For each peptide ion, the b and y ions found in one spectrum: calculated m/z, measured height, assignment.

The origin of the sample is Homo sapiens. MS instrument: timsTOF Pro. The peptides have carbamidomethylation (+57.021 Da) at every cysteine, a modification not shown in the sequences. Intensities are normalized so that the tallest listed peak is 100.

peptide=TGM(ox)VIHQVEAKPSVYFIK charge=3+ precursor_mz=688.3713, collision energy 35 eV
260.197 16.7 (y2)
306.112 100.0 (b3)
392.195 54.5 (b7++)
405.180 32.6 (b4)
407.265 33.3 (y3)
427.245 55.3 (y7++)
506.250 92.4 (b9++)
518.264 35.6 (b5)
541.769 56.1 (b10++)
570.329 40.2 (y4)
591.332 56.8 (y10++)
654.342 66.7 (b12++)
655.323 24.2 (b6)
669.397 29.5 (y5)
704.895 40.2 (y12++)
756.429 21.2 (y6)
773.425 72.0 (y13++)
783.382 35.6 (b7)
829.967 8.3 (y14++)
853.482 100.0 (y7)
879.501 30.3 (y15++)
882.450 34.1 (b8)
902.459 28.0 (b16++)
953.019 37.1 (y16++)
959.001 22.7 (b17++)
981.529 25.8 (y17++)
1011.493 31.1 (b9)
1052.614 53.8 (y9)
1082.530 42.4 (b10)
1181.656 53.8 (y10)
1210.625 32.6 (b11)
1280.725 7.6 (y11)
1408.783 24.2 (y12)

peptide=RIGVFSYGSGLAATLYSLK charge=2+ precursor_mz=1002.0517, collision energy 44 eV
260.197 75.3 (y2)
347.229 79.4 (y3)
426.282 46.6 (b4)
510.292 64.4 (y4)
573.351 28.8 (b5)
623.376 86.3 (y5)
660.383 100.0 (b6)
724.424 32.9 (y6)
795.461 31.5 (y7)
823.446 39.7 (b7)
880.468 32.9 (b8)
1024.521 32.9 (b10)
1180.657 35.6 (y12)
1279.679 19.2 (b13)
1343.721 58.9 (y13)
1380.727 37.0 (b14)

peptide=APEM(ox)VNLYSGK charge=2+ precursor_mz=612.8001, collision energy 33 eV
291.166 90.0 (y3)
445.175 18.6 (b4)
454.230 62.8 (y4)
658.286 64.3 (b6)
681.357 88.6 (y6)
771.371 100.0 (b7)
780.425 88.6 (y7)
927.460 62.8 (y8)
1056.503 34.3 (y9)

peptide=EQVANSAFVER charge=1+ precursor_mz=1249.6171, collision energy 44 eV
258.108 100.0 (b2)
550.298 49.0 (y4)
621.336 64.2 (y5)
708.367 81.2 (y6)
847.394 77.3 (b8)
946.463 43.4 (b9)
1120.575 18.9 (y10)

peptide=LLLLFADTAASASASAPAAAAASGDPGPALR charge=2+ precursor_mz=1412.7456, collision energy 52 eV
453.344 75.4 (b4)
610.367 78.5 (y6)
725.394 93.8 (y7)
782.416 58.4 (y8)
786.476 35.4 (b7)
869.448 100.0 (y9)
940.485 36.9 (y10)
958.561 56.9 (b9)
1011.522 36.9 (y11)
1029.598 15.4 (b10)
1082.559 41.5 (y12)
1116.630 56.9 (b11)
1153.596 67.7 (y13)
1187.667 36.9 (b12)
1321.686 46.1 (y15)
1503.805 53.9 (b16)
1637.824 41.5 (y19)

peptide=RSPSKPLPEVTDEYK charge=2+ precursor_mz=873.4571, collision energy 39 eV
310.176 88.0 (y2)
341.193 100.0 (b3)
428.225 14.9 (b4)
439.219 88.0 (y3)
554.246 59.7 (y4)
556.320 76.1 (b5)
766.457 74.6 (b7)

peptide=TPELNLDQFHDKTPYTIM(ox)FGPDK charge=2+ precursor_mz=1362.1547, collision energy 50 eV
328.150 100.0 (b3)
416.214 25.6 (y4)
563.282 56.1 (y5)
668.361 24.4 (b6)
710.318 26.8 (y6)
783.388 61.0 (b7)
911.447 13.4 (b8)
1058.515 30.5 (b9)
1285.613 76.8 (y11)
1310.601 26.8 (b11)

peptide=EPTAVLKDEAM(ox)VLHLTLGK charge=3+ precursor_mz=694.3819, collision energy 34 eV
317.218 10.8 (y3)
334.708 59.3 (y6++)
391.250 35.3 (y7++)
399.187 44.6 (b4)
418.266 52.9 (y4)
440.784 32.8 (y8++)
492.256 15.2 (b9++)
498.256 12.3 (b5)
514.302 63.2 (y9++)
531.350 43.6 (y5)
549.821 14.2 (y10++)
611.340 14.7 (b6)
614.342 29.4 (y11++)
668.409 100.0 (y6)
671.855 34.3 (y12++)
735.903 30.4 (y13++)
781.493 24.0 (y7)
792.445 31.9 (y14++)
841.979 23.5 (y15++)
877.498 24.0 (y16++)
880.561 39.7 (y8)
928.021 22.5 (y17++)
939.506 34.8 (b17++)
968.016 21.6 (b18++)
1027.597 27.4 (y9)
1054.542 24.0 (b10)